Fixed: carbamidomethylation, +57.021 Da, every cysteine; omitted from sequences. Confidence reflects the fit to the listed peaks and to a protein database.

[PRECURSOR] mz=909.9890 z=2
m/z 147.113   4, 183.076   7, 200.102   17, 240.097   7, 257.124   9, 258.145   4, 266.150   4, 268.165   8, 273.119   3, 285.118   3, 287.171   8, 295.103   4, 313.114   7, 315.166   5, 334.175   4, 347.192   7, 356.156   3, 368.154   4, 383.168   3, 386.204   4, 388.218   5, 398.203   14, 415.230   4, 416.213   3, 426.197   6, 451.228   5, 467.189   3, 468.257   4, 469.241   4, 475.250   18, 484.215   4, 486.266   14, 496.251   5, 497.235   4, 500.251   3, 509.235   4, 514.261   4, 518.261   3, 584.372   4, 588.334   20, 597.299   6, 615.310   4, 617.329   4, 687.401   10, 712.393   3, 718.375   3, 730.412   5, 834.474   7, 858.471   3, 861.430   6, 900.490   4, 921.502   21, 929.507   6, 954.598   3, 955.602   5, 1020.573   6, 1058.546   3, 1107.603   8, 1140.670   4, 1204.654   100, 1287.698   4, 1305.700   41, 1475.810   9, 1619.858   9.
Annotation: 147.113 y1 +K | 347.192 y3 +AE | 475.250 y5 +GA | 588.334 y6 +L | 687.401 y7 +V | 834.474 y8 +F | 921.502 y9 +S | 1020.573 y10 +V | 1107.603 y11 +S | 1204.654 y12 +P | 1305.700 y13 +T | 1475.810 y15 +GI | 1619.858 y17 +GS | 200.102 b2 +AQ | 257.124 b3 +G | 514.261 b6 +SGI | 615.310 b7 +T | 258.145 y2-H2O | 1287.698 y13-H2O | 183.076 b2-NH3 | 240.097 b3-NH3 | 383.168 b5-H2O | 496.251 b6-H2O | 497.235 b6-NH3 | 597.299 b7-H2O | 486.266 a6 | 273.119 int QGS | 315.166 int GSGI | 334.175 int VSF | 518.261 int PSVSF | 617.329 int PSVSFV
Assignment: AQGSGITPSVSFVLGAAEK
Estimated confidence: 90%
Modified residues: none
Theoretical neutral mass: 1817.9523 Da
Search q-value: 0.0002
Measured neutral mass: 1817.963 Da
Residues the ladder does not order: A1-Q2, G5-I6, G15-A16, A17-E18

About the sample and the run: Organism: Prevotella intermedia ATCC 25611 = DSM 20706. The sample: strain: ATCC 25611. The proteins had been digested by trypsin. The instrument in this experiment was Orbitrap Fusion Lumos.